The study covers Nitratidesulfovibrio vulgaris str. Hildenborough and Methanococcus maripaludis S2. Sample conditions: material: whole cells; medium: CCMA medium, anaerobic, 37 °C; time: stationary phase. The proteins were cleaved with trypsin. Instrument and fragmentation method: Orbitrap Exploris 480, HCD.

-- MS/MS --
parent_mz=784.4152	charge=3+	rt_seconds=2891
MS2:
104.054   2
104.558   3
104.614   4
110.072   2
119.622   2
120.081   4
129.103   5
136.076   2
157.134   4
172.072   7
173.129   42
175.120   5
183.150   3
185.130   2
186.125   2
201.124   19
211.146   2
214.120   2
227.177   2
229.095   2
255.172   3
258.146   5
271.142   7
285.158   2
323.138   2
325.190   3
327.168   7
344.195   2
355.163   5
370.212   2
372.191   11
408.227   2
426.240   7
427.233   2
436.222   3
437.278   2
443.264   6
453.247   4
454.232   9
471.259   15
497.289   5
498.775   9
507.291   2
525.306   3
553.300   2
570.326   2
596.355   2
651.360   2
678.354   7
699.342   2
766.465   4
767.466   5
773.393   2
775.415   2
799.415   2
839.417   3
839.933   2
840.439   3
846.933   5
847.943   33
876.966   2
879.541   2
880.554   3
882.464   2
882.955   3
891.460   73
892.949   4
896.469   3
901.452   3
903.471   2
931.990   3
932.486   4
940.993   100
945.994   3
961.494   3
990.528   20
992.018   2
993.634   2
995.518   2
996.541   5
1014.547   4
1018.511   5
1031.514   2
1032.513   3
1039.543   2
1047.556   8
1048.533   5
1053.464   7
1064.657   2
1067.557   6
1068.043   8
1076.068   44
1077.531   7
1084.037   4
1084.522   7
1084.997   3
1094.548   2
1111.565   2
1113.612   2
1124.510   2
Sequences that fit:
  SLGNVVSPLEMIDRYGLNAFR (99%)
Elemental formula: C104H167N29O31S | Calculated mass: 2350.2104 Da | Precursor error: +5.7 ppm | Share of listed intensity explained: 71% | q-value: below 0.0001 | Protein match: Methionine--tRNA ligase (metG, Q72AE2) | Species: Nitratidesulfovibrio vulgaris | Precursor neutral mass: 2350.224 Da
Labelled peaks: M immonium = 104.05; F immonium = 120.08; Y immonium = 136.08; int GN = 172.07; a2 = 173.13; y1 = 175.12; int PL-CO = 183.15; int NV-CO = 186.13; b2 = 201.12; int PL = 211.15; int NV = 214.12; b3 = 258.15; int GNV = 271.14; int LGN = 285.16; a4 = 344.20; b4-NH3 = 355.16; int GNVV = 370.21; b4 = 372.19; a5 = 443.26; b5-H2O = 453.25; b5-NH3 = 454.23; b5 = 471.26; y8^2 = 498.78; b6-NH3 = 553.30; b6 = 570.33; y11^2 = 678.35; int PLEMID = 699.34; y13^2 = 799.42; y7 = 840.44; y14^2 = 847.94; y15^2 = 891.46; y16-H2O^2 = 931.99; y16-NH3^2 = 932.49; y16^2 = 940.99; y17^2 = 990.53; b10 = 996.54; y18^2 = 1047.56; y19^2 = 1076.07; y9-NH3 = 1094.55; y9 = 1111.57